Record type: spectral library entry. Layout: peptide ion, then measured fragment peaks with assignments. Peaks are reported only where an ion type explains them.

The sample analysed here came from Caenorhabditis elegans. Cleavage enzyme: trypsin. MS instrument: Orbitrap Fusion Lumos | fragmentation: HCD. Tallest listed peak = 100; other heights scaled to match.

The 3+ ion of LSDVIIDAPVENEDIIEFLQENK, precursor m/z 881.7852
169.135 17 int PV-CO
197.129 17 int PV
199.181 18 int II-CO
227.176 14 int II
243.136 16 int IE
261.158 46 y2
298.141 22 b3-H2O
302.137 28 int SDV
316.152 61 b3
326.173 28 int PVE
372.191 34 y3-H2O
387.227 60 a4
390.203 40 y3
415.222 100 b4
440.217 15 int PVEN
500.247 21 y4-H2O
500.312 20 a5
501.235 44 y4-NH3
518.261 59 y4
528.306 59 b5
569.259 25 int PVENE
631.346 47 y5
641.392 14 b6
684.288 74 int PVENED
778.413 83 y6
827.457 25 b8
890.434 17 y7-NH3
907.458 96 y7
1020.541 92 y8
1133.627 22 y9
1248.656 32 y10
1249.644 17 b12-NH3
1377.688 14 y11
1491.738 15 y12
1620.778 17 y13
Estimated confidence: 99%